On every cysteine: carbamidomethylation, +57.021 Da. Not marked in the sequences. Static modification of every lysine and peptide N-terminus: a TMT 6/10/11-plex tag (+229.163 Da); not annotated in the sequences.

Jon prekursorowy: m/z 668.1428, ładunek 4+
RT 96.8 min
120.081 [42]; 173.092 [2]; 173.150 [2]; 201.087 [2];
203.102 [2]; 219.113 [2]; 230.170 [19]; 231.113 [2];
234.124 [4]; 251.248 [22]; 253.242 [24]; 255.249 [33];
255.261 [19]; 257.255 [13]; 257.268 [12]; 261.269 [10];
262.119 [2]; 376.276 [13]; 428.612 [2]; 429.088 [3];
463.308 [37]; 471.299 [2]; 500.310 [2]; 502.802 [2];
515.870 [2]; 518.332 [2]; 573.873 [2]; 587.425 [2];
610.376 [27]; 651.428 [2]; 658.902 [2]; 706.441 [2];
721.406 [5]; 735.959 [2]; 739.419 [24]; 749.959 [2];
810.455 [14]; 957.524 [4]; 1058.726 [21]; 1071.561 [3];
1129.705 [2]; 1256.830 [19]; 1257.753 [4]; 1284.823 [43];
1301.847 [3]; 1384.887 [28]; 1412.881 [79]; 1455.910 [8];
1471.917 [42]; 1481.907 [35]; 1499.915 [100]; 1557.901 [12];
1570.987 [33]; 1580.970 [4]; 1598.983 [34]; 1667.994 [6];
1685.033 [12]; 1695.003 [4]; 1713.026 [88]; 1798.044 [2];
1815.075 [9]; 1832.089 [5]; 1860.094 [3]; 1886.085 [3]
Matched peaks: 376.28 y1; 463.31 y2; 610.38 y3; 739.42 y4; 810.46 y5; 957.52 y6; 1071.56 y7; 587.43 b1; 1058.73 b3; 1284.82 b5; 1412.88 b6; 1499.92 b7; 1598.98 b8; 1713.03 b9; 1860.09 b10; 721.41 y4-H2O; 1481.91 b7-H2O; 1580.97 b8-H2O; 1695.00 b9-H2O; 1256.83 a5; 1384.89 a6; 1471.92 a7; 1570.99 a8; 1685.03 a9; 1832.09 a10; 173.09 int. AE-CO; 201.09 int. AE; 219.11 int. FA; 234.12 int. NF-CO; 262.12 int. NF; 120.08 imm F; 230.17 intact tag
Candidate: KKNPEQSVNFAEFSK
How sure: very strong
Alternatives: -
Precursor error: +2.3 ppm
Explained intensity: 78%
Bonds covered: 12 of 14
Protein's organism: Cyprinodon variegatus
Neutral mass: 2668.542 Da
Residues whose order the peaks leave open: K2-N3, P4-E5

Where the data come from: Sample organism: Cyprinodon variegatus. The digesting enzyme was trypsin. Spectra from LTQ Orbitrap Elite.